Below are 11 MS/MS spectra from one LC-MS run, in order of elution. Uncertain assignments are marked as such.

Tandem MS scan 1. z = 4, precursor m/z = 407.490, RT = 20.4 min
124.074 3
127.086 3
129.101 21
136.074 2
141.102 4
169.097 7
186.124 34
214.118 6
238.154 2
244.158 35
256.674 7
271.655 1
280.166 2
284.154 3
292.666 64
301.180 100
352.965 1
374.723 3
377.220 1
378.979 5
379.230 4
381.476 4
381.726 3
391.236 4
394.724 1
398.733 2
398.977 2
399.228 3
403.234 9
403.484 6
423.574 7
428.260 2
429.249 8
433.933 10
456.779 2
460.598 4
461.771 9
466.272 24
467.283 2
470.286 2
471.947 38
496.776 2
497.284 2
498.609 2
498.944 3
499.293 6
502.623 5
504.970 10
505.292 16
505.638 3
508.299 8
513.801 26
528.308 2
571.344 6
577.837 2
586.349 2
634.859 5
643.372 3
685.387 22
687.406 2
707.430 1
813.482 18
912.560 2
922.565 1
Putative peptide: no confident match
Observed mass: 1625.931 Da

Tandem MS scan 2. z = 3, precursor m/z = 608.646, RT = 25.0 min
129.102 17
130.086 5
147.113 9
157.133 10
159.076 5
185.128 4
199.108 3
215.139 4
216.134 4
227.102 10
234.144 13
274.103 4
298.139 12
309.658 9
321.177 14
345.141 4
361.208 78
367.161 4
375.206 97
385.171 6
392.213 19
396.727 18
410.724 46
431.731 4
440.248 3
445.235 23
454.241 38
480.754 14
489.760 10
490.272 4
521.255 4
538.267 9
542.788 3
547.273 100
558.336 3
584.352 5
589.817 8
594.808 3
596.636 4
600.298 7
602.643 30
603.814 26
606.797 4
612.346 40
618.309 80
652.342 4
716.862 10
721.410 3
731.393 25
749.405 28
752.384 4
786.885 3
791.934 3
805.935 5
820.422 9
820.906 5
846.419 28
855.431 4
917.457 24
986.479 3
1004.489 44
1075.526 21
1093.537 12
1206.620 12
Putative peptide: unknown
Observed mass: 1822.916 Da

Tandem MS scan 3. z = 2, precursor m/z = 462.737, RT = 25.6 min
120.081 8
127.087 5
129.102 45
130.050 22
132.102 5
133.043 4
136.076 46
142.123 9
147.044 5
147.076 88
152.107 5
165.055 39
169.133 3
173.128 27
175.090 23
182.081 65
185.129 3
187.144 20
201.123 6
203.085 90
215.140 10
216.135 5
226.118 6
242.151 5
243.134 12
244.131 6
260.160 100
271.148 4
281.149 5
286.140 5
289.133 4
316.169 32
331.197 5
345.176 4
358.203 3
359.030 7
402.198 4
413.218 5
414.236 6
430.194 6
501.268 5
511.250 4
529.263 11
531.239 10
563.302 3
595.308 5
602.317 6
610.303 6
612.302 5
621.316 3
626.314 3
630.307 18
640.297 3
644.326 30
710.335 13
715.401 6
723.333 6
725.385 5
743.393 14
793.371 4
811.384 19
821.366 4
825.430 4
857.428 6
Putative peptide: LTDKGEVY [95%]
PTMs: none | Species: Homo sapiens | Observed mass: 923.459 Da
Matched peaks:
136.076 → Y immonium
182.081 → y1
187.144 → a2
215.140 → b2
281.149 → y2
286.140 → int(GEV)
345.176 → int(TDK)
402.198 → int(TDKG)
414.236 → int(KGEV)
430.194 → int(DKGE)
595.308 → y5
626.314 → b6-H2O
644.326 → b6
710.335 → y6
715.401 → a7
725.385 → b7-H2O
743.393 → b7
793.371 → y7-H2O
811.384 → y7

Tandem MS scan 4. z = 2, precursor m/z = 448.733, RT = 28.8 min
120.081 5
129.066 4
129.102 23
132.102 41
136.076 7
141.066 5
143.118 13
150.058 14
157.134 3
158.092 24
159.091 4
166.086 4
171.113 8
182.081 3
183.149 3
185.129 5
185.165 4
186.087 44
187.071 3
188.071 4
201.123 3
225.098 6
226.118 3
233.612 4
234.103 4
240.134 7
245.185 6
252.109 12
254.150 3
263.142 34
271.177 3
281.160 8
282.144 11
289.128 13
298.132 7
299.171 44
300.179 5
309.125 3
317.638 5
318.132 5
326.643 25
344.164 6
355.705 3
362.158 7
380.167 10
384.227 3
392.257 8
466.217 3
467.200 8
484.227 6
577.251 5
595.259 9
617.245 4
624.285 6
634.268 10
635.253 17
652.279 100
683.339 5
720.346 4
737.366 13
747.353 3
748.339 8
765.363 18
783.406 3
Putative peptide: HNQSQGLL [90%]
PTMs: none | Species: Homo sapiens | Observed mass: 895.451 Da
Matched peaks:
132.102 → y1
143.118 → int(GL-CO)
158.092 → int(QG-CO)
171.113 → int(GL)
186.087 → int(QG)
225.098 → b4-H2O++
234.103 → b4++
245.185 → y2
252.109 → b2
289.128 → b5-H2O++
298.132 → b5++
299.171 → int(QGL)
317.638 → b6-H2O++
318.132 → b6-NH3++
326.643 → b6++
362.158 → b3-H2O
380.167 → b3
467.200 → b4
577.251 → b5-H2O
595.259 → b5
624.285 → a6
634.268 → b6-H2O
635.253 → b6-NH3
652.279 → b6
737.366 → a7
747.353 → b7-H2O
748.339 → b7-NH3
765.363 → b7

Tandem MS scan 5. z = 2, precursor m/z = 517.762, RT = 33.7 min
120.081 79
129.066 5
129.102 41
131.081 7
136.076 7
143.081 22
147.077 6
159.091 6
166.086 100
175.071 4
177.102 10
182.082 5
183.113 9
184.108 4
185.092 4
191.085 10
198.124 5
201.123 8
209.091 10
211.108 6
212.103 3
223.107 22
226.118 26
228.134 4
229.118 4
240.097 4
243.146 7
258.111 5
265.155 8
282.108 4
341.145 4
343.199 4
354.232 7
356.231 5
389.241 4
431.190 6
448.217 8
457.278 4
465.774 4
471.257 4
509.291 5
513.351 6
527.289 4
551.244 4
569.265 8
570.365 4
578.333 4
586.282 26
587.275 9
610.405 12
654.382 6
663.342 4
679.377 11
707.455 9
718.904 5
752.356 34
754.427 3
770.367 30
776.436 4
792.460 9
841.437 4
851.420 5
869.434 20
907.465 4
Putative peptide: KDVQDPSVF [95%]
PTMs: none | Species: Homo sapiens | Observed mass: 1033.509 Da
Matched peaks:
120.081 → F immonium
166.086 → y1
185.092 → int(PS)
226.118 → b2-H2O
228.134 → int(VQ)
265.155 → y2
341.145 → int(QDP)
343.199 → b3
471.257 → b4
586.282 → b5
752.356 → b7-H2O
770.367 → b7
841.437 → a8
851.420 → b8-H2O
869.434 → b8

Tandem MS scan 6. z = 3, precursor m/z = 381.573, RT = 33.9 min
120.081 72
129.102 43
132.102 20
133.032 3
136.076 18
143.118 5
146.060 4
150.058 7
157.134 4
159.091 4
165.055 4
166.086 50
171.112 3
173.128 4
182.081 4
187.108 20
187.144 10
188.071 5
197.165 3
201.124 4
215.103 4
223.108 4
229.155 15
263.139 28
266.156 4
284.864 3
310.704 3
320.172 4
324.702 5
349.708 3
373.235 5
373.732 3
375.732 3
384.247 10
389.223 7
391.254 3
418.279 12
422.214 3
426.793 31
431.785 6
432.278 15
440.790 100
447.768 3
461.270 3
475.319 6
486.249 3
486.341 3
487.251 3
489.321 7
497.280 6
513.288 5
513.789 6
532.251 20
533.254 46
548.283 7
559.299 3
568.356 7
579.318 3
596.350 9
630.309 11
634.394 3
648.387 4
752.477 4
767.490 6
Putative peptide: KKRVPTGLPF [80%] / anything else [20%]
Observed mass: 1141.697 Da
Matched peaks:
120.081 → F immonium
129.102 → b2++
143.118 → int(GL-CO)
166.086 → y1
171.112 → int(GL)
263.139 → y2
375.732 → b7-NH3++
384.247 → b7++
431.785 → b8-H2O++
432.278 → b8-NH3++
440.790 → b8++
489.321 → b9++
767.490 → b7

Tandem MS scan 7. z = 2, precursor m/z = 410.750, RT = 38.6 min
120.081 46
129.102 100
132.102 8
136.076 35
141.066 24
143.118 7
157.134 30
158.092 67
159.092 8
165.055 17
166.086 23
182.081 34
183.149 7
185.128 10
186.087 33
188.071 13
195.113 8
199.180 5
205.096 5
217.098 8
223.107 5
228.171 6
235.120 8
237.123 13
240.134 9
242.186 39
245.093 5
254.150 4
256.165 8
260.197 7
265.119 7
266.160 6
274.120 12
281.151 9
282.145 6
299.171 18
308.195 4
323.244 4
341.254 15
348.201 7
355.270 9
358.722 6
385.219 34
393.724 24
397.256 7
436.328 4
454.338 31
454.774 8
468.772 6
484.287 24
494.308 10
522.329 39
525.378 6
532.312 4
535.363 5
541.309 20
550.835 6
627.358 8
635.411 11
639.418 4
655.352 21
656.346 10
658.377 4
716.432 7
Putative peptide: NALLKVY [35%] / anything else [65%]
Observed mass: 819.485 Da
Matched peaks:
136.076 → Y immonium
158.092 → a2
182.081 → y1
186.087 → b2
281.151 → y2
282.145 → b3-NH3
299.171 → b3
341.254 → int(LKV)
355.270 → int(LLK)
454.338 → int(LLKV)
522.329 → y4
635.411 → y5
639.418 → b6

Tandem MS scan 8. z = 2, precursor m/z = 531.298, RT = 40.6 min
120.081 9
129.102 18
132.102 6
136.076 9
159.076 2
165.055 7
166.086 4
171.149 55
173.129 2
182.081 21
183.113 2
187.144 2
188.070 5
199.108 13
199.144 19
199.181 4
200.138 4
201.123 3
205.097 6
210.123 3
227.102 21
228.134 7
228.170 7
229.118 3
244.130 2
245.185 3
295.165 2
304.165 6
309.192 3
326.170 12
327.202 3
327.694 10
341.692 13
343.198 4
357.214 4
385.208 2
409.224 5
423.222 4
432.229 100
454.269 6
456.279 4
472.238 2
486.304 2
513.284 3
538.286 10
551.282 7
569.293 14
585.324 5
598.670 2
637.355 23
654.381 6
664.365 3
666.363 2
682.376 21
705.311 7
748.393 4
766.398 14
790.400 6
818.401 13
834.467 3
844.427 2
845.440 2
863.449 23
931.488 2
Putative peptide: VVPEVKDLY [98%]
PTMs: none | Species: Homo sapiens | Observed mass: 1060.581 Da
Matched peaks:
136.076 → Y immonium
171.149 → a2
182.081 → y1
199.108 → int(PE-CO)
199.144 → b2
201.123 → int(EV-CO)
227.102 → int(PE)
228.170 → int(VK)
229.118 → int(EV)
244.130 → int(KD)
295.165 → y2
326.170 → int(VPE)
343.198 → int(VKD)
357.214 → int(EVK)
423.222 → y7-H2O++
432.229 → y7++
454.269 → int(PEVK)
456.279 → int(VKDL)
472.238 → int(EVKD)
538.286 → y4
569.293 → int(PEVKD)
637.355 → y5
682.376 → int(PEVKDL)
748.393 → y6-H2O
766.398 → y6
845.440 → y7-H2O
863.449 → y7

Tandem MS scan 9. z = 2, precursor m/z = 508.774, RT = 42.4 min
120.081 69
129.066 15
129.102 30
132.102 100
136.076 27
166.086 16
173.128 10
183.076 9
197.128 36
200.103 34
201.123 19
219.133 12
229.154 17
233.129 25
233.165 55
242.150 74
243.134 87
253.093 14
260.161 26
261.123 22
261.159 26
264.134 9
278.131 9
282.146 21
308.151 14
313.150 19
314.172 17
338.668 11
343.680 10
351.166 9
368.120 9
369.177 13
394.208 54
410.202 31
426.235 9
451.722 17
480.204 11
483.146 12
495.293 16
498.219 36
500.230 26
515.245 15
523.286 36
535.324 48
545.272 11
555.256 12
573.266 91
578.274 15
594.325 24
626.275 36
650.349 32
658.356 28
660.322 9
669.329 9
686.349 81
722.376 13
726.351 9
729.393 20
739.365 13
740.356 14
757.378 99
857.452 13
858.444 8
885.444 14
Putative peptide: YPPSQIAQL [95%]
PTMs: none | Species: Homo sapiens | Observed mass: 1015.533 Da
Matched peaks:
132.102 → y1
136.076 → Y immonium
233.129 → a2
242.150 → y2-H2O
243.134 → y2-NH3
260.161 → y2
261.123 → b2
264.134 → int(PPS-H2O)
282.146 → int(PPS)
313.150 → int(PSQ)
314.172 → y3-NH3
410.202 → int(PPSQ)
426.235 → int(PSQI)
523.286 → int(PPSQI)
545.272 → a5
555.256 → b5-H2O
573.266 → b5
594.325 → int(PPSQIA)
658.356 → a6
669.329 → b6-NH3
686.349 → b6
740.356 → b7-NH3
857.452 → a8
885.444 → b8

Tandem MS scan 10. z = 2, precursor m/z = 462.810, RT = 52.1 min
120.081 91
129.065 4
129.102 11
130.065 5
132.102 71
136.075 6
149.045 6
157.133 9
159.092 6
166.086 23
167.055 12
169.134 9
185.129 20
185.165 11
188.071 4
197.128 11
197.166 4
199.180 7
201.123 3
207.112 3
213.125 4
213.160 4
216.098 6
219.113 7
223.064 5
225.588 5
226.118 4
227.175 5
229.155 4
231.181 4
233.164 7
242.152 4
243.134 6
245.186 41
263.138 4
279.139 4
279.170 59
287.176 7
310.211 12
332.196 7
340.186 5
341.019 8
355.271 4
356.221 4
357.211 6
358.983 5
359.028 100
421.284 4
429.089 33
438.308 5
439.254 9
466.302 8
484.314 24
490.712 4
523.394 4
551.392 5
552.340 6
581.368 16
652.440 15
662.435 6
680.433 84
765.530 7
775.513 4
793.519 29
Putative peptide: KLLEPVLL [90%]
PTMs: none | Species: Homo sapiens | Observed mass: 923.605 Da
Matched peaks:
132.102 → y1
227.175 → y2-H2O
245.186 → y2
310.211 → int(PVL)
340.186 → int(LEP)
355.271 → b3
356.221 → int(LLE)
439.254 → int(LEPV)
466.302 → b4-H2O
484.314 → b4
552.340 → y5-H2O
581.368 → b5
652.440 → a6
680.433 → b6
765.530 → a7
775.513 → b7-H2O
793.519 → b7

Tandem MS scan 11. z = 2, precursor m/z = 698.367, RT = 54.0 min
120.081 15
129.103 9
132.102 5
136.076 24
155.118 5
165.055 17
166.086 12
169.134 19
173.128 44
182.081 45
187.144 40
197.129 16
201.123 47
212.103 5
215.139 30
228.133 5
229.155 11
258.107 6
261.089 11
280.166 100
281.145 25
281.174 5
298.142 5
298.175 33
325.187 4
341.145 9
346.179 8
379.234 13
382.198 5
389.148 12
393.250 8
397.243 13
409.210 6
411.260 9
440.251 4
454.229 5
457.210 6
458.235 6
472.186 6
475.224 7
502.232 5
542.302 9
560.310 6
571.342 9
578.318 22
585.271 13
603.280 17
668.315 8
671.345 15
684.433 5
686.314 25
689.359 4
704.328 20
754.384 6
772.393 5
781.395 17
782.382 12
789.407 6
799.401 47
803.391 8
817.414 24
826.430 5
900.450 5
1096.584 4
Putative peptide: none found
Observed mass: 1394.719 Da

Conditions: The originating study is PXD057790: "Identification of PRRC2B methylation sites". The sample material stems from Homo sapiens. Anti-HA immunoprecipitation from HEK 293T cells; S-trap digestion with chymotrypsin, reduction and alkylation, Oasis HLB cleanup; nanoAcquity nanoLC on Q Exactive Plus, DDA Top10; Proteome Discoverer search for arginine methylation. The sample: strain: HEK 293T; extract: chymotrypsin digest. Cleaved with chymotrypsin. These are HCD spectra.